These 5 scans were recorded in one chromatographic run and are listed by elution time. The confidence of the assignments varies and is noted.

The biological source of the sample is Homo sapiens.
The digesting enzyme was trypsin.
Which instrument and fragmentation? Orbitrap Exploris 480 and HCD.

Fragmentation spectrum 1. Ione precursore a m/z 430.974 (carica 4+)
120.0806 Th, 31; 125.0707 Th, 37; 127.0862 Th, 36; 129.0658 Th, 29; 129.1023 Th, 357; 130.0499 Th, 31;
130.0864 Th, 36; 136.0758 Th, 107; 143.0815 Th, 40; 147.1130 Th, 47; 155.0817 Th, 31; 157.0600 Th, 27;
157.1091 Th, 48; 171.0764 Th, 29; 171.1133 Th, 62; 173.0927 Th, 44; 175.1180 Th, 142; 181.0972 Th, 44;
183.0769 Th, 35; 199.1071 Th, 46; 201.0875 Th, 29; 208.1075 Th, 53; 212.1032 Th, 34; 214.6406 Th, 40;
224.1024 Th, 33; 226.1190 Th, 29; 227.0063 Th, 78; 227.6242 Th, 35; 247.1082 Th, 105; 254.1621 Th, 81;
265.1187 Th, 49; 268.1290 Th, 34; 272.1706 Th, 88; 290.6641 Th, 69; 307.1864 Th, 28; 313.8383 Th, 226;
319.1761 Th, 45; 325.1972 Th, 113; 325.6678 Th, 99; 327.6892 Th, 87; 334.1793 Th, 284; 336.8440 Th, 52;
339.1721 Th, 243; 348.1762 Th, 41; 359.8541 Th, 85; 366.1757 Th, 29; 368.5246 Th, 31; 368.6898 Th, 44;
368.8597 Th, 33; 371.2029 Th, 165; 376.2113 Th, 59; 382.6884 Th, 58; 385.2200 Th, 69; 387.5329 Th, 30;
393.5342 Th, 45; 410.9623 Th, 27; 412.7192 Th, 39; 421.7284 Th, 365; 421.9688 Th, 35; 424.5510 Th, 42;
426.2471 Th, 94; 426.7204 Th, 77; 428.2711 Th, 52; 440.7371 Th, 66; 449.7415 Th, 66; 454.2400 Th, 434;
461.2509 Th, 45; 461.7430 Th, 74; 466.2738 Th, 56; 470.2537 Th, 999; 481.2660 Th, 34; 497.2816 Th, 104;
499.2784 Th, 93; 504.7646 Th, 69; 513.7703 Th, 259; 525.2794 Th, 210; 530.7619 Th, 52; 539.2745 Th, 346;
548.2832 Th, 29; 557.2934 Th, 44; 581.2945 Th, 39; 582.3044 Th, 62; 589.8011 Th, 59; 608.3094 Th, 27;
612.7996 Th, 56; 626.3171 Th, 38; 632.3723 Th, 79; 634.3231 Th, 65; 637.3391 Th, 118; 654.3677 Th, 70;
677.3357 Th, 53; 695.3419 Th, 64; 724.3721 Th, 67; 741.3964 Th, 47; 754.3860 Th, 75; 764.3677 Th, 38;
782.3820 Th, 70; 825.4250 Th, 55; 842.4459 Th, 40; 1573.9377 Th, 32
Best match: RPAEATS(-h2o)SPTSPERPR [medium, 65%] or RPAEAT(-h2o)SSPTSPERPR [very low, 20%]
Same sequence; the site is what is uncertain.
Organism: Homo sapiens
Fragment annotation, assuming the first: {"int S(-h2o)S-CO": 129.0658, "int TS(-h2o)-CO": 143.0815, "int AT-H2O": 155.0817, "int S(-h2o)S": 157.0600, "y1-H2O": 157.1091, "int TS(-h2o)": 171.0764, "int PT-CO": 171.1133, "int AT": 173.0927, "y1": 175.1180, "int PT-H2O": 181.0972, "int AE-H2O": 183.0769, "int PT": 199.1071, "int AE": 201.0875, "y3++": 214.6406, "b4++": 227.6242, "b2": 254.1621, "y2": 272.1706, "b3-H2O": 307.1864, "y8+++": 313.8383, "y5-NH3++": 319.1761, "b3": 325.1972, "y5++": 327.6892, "b7-H2O++": 339.1721, "b7++": 348.1762, "y6++": 371.2029, "b8-H2O++": 382.6884, "y7-H2O++": 412.7192, "y7++": 421.7284, "a4": 426.2471, "prec-NH3++++": 426.7204, "y3": 428.2711, "b4": 454.2400, "y8-H2O++": 461.2509, "y8-NH3++": 461.7430, "y8++": 470.2537, "a5": 497.2816, "y9-H2O++": 504.7646, "y9++": 513.7703, "b5": 525.2794, "y10-H2O++": 539.2745, "y10++": 548.2832, "y11-H2O++": 589.8011, "b6-H2O": 608.3094, "b6": 626.3171, "y12++": 634.3231, "y5-NH3": 637.3391, "y5": 654.3677, "b7-H2O": 677.3357, "b7": 695.3419, "y6-NH3": 724.3721, "y6": 741.3964, "a8": 754.3860, "b8-H2O": 764.3677, "b8": 782.3820, "y7-NH3": 825.4250, "y7": 842.4459}

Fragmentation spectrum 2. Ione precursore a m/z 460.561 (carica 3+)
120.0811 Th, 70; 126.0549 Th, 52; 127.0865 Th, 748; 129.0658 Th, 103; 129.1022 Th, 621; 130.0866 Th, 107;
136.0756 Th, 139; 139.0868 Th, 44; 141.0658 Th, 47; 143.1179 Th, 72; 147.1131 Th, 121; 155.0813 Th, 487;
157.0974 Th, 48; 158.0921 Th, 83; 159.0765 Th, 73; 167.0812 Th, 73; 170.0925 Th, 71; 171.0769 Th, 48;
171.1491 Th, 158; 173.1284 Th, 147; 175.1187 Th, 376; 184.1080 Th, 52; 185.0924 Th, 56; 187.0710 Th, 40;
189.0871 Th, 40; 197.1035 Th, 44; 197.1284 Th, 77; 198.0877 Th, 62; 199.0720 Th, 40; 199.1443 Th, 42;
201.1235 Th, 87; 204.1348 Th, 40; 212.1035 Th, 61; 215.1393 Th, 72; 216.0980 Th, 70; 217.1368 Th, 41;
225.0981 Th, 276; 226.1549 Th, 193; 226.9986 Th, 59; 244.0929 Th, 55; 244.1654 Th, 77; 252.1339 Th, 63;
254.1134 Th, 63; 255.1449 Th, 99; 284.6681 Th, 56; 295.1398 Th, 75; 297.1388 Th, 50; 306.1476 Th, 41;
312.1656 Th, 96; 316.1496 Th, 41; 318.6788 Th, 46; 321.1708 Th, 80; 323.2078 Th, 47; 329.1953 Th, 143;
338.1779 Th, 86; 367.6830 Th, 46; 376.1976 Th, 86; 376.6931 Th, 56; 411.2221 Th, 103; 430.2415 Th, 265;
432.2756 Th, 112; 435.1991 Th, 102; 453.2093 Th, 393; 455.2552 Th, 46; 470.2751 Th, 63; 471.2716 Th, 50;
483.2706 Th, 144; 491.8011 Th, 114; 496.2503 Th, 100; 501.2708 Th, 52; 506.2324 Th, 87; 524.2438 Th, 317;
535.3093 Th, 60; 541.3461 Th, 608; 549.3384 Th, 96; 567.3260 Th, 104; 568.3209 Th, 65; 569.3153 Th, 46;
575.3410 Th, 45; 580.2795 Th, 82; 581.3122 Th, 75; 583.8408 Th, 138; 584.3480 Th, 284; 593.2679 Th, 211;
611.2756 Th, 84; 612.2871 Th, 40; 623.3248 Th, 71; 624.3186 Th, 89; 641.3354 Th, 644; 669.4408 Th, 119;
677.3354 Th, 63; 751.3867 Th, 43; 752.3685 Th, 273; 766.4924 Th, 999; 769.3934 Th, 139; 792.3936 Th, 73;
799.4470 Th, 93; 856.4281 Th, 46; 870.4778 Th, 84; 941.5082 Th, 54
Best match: no confident match

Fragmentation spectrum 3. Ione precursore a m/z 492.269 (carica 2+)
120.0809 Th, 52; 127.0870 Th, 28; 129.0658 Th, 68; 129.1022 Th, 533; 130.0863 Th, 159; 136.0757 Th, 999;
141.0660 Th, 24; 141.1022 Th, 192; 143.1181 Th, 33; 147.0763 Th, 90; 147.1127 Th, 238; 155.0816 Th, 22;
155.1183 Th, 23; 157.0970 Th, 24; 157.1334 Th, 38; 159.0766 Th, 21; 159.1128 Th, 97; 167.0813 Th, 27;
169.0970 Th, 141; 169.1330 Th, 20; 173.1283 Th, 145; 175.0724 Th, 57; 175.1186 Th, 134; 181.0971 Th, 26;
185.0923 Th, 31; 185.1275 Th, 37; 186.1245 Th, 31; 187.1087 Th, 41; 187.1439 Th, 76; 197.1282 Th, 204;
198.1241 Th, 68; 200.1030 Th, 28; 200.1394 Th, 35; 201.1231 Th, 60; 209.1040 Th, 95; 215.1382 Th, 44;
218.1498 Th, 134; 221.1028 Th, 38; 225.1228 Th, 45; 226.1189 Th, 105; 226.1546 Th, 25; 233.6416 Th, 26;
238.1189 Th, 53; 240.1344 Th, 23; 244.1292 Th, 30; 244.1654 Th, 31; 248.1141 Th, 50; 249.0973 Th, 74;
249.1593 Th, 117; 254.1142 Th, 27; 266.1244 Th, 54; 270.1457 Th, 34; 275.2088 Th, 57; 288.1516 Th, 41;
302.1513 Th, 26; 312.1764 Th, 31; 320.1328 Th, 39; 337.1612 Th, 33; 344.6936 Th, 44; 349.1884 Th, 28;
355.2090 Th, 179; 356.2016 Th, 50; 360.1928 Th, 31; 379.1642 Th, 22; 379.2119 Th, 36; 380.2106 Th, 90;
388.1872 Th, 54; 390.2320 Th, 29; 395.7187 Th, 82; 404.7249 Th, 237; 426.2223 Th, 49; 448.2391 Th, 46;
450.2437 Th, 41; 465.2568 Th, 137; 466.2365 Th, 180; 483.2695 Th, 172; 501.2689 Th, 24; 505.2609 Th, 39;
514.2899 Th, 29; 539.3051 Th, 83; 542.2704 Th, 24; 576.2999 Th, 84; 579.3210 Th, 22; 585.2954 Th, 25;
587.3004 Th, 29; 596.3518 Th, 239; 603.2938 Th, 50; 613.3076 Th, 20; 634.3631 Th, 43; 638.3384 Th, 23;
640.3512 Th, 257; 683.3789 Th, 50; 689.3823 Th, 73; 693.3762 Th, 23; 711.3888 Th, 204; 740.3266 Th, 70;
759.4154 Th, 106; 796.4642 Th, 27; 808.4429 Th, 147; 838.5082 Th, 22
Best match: (pyro)-ELYIQHAK [medium, 75%]
Fragment annotation: {"y1-H2O": 129.1022, "y1-NH3": 130.0863, "immonium Y": 136.0757, "y1": 147.1127, "a2": 197.1282, "y2-H2O": 200.1394, "y2-NH3": 201.1231, "y2": 218.1498, "b2": 225.1228, "int QHA": 337.1612, "y3": 355.2090, "a3": 360.1928, "int IQH": 379.2119, "y6++": 380.2106, "b3": 388.1872, "int IQHA": 450.2437, "y4-H2O": 465.2568, "y4-NH3": 466.2365, "y4": 483.2695, "b4": 501.2689, "int YIQH": 542.2704, "y5-NH3": 579.3210, "y5": 596.3518, "y6": 759.4154}

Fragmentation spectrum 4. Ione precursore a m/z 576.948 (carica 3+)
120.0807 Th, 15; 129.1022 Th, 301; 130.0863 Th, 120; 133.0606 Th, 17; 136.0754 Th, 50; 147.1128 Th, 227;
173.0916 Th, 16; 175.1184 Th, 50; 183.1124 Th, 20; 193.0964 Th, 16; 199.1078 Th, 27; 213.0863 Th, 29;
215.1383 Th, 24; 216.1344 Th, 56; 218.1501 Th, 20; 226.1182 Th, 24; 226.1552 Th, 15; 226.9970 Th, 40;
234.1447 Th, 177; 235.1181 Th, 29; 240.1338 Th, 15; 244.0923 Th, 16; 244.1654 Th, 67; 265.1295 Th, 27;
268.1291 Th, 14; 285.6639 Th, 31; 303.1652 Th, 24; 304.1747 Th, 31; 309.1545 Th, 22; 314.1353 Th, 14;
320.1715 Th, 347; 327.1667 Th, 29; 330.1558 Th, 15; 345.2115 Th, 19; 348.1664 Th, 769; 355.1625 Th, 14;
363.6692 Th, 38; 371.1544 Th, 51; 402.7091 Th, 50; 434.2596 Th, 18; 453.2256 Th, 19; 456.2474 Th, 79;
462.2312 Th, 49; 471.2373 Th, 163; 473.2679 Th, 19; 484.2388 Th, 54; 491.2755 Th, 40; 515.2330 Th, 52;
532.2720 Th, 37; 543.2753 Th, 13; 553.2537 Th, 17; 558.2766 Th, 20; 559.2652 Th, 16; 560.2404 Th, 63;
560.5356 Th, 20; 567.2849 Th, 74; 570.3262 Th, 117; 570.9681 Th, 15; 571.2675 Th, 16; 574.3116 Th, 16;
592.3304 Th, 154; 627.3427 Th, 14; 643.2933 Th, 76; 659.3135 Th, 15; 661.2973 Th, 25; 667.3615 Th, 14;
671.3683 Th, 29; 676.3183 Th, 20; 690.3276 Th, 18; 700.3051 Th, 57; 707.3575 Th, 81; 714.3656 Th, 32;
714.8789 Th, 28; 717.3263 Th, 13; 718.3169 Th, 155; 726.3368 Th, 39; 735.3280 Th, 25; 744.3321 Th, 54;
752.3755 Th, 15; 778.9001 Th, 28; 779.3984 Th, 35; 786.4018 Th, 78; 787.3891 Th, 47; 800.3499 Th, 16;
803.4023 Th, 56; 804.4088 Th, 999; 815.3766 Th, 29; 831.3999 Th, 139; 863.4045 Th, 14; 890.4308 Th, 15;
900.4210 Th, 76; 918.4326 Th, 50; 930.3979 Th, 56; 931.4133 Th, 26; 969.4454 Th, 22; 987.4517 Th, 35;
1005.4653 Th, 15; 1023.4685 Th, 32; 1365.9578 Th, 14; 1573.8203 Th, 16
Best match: (cam)-RWDQTADQTPGATPK [medium, 65%] or RWD(cam)QTADQTPGATPK [very low, 5%]
Same sequence; the site is what is uncertain.
Fragment annotation, assuming the first: {"y1-H2O": 129.1022, "y1-NH3": 130.0863, "y1": 147.1128, "y2-H2O": 226.1552, "y2": 244.1654, "y6++": 285.6639, "y3": 345.2115, "b5-H2O++": 363.6692, "y5-NH3": 456.2474, "y5": 473.2679, "y10-H2O++": 484.2388, "b3": 515.2330, "y6": 570.3262, "prec-NH3+++": 571.2675, "b4": 643.2933, "y7": 671.3683, "b5-H2O": 726.3368, "b5": 744.3321, "b6": 815.3766, "b7": 930.3979}

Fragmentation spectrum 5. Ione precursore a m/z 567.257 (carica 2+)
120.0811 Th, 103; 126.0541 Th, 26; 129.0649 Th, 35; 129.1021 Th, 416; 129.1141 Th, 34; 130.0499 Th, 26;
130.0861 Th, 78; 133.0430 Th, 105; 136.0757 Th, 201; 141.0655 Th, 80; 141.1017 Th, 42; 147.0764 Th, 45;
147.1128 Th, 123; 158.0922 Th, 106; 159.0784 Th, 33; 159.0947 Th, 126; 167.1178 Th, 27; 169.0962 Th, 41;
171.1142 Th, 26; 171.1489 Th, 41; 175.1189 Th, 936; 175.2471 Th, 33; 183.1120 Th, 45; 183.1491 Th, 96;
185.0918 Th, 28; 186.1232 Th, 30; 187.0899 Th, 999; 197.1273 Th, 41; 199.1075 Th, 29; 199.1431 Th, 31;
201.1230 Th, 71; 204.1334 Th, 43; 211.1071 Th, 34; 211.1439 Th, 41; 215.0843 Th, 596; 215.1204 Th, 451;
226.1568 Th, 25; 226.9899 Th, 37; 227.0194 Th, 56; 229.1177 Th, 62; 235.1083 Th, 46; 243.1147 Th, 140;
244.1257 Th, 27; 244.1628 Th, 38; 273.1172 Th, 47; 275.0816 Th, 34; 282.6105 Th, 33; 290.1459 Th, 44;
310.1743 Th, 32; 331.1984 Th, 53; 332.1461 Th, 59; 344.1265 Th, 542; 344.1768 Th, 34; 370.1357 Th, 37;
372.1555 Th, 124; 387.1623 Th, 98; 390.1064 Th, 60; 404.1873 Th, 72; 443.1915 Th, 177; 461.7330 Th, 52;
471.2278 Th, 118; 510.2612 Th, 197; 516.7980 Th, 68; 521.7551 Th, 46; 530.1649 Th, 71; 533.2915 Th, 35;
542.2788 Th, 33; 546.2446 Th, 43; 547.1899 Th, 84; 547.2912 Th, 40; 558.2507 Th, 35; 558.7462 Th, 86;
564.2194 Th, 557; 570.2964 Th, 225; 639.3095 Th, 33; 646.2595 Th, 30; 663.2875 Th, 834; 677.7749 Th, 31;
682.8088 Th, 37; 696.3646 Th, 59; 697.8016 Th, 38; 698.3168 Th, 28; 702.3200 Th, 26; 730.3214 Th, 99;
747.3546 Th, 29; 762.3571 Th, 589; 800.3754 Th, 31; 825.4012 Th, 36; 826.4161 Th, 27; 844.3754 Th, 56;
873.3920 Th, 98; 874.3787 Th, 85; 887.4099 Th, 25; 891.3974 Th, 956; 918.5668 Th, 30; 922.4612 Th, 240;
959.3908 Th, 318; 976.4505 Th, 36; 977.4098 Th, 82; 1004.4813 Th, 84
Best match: unidentified